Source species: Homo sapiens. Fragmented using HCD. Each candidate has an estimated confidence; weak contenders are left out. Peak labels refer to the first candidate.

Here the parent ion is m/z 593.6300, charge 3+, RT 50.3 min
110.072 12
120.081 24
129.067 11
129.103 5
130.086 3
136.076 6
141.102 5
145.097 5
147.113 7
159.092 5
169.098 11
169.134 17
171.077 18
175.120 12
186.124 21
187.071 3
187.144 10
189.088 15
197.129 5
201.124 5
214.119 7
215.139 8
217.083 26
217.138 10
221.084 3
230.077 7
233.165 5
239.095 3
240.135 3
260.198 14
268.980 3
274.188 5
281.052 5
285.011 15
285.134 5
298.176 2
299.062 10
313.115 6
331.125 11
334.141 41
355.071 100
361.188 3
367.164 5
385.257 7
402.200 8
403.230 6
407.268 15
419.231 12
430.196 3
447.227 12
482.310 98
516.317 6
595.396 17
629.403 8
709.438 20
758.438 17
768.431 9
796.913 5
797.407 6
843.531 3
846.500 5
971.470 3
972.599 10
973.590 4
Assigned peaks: y1 (175.120), y3 (385.257), y4 (482.310), y5 (595.396), y6 (709.438), y7 (846.500), y13^2 (796.913), H immonium (110.072), F immonium (120.081), W immonium (159.092)
Likeliest peptide: WGEHFEFHNLPPLR, probability 99%
Chemical formula: C85H115N23O20
Intensity explained: 27%
Bonds covered: 7 of 13
Source protein: Disabled homolog 2-interacting protein (DAB2IP, Q5VWQ8)
Protein positions: 256-269
Neutral mass: 1777.868 Da
Order not fixed by the main ion series: G2-F7, P12-L13